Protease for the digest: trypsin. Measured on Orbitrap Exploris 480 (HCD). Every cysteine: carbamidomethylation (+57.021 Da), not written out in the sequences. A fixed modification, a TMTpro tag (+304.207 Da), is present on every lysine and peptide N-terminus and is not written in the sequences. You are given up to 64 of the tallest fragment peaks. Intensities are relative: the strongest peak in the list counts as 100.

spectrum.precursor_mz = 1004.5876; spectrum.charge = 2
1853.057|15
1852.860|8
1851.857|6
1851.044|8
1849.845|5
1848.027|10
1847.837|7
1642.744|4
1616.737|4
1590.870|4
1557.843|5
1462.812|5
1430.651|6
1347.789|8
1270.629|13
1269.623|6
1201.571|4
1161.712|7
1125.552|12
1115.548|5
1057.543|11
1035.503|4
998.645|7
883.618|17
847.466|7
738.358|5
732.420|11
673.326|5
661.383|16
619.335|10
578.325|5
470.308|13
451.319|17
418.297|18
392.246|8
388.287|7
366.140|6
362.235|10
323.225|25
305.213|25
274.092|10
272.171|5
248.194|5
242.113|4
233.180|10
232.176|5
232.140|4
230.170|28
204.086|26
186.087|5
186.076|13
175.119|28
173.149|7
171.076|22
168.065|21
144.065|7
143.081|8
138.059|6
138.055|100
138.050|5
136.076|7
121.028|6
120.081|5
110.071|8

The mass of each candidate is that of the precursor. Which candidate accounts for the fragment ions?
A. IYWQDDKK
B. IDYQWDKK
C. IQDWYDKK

(C)
Series b and y, matched ions: 7 for A, 7 for B and 12 for C.

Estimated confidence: 0.99
Labelled peaks:
immonium Y	136.076
intact tag	305.213
b1	418.297
y1	451.319
b3	661.383
b4	847.466
y2	883.618
y3	998.645
b6	1125.552
y4	1161.712
y5	1347.789
y6	1462.812
b7	1557.843
y7	1590.870